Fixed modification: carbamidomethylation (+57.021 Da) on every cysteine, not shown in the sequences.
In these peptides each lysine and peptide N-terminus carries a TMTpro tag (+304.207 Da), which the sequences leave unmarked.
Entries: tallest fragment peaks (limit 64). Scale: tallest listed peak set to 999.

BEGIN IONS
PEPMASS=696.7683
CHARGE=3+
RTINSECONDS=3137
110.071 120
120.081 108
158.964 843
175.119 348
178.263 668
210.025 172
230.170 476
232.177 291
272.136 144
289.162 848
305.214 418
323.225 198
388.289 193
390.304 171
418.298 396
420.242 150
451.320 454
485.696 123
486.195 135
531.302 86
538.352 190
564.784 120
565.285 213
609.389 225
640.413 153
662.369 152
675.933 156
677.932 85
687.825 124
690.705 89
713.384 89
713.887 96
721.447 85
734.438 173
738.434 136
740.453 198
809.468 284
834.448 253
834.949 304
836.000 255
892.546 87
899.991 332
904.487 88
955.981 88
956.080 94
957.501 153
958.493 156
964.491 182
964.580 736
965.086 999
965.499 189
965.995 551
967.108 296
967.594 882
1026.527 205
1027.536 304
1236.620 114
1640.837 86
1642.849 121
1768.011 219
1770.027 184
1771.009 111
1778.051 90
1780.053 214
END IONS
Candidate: ITQSLKAEASK, 99%
PTMs: only the fixed ones | Elemental formula: C74[13C]21H165N17[15N]6O27 | Explained intensity: 21% | Bond coverage: 8 of 10 | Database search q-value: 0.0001 | Source protein: Titin (Ttn, A2ASS6) | Taxon: Mus musculus | Observed mass: 2087.283 Da | Residues the ladder does not order: T2-Q3, L5-K6
Fragment ions:
  305.21 whole tag
  390.30 a1
  418.30 b1
  451.32 y1
  538.35 y2
  609.39 y3
  640.41 b6++
  675.93 b7++
  677.93 y7++
  721.45 y8++
  734.44 b4
  738.43 y4
  740.45 b8++
  809.47 y5
  836.00 y10++

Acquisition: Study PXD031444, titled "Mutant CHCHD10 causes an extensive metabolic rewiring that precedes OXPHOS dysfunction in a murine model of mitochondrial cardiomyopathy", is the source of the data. The biological material was derived from Mus musculus. Sample conditions: material: heart. Digested with trypsin. Which instrument and fragmentation? Orbitrap Fusion Lumos and HCD.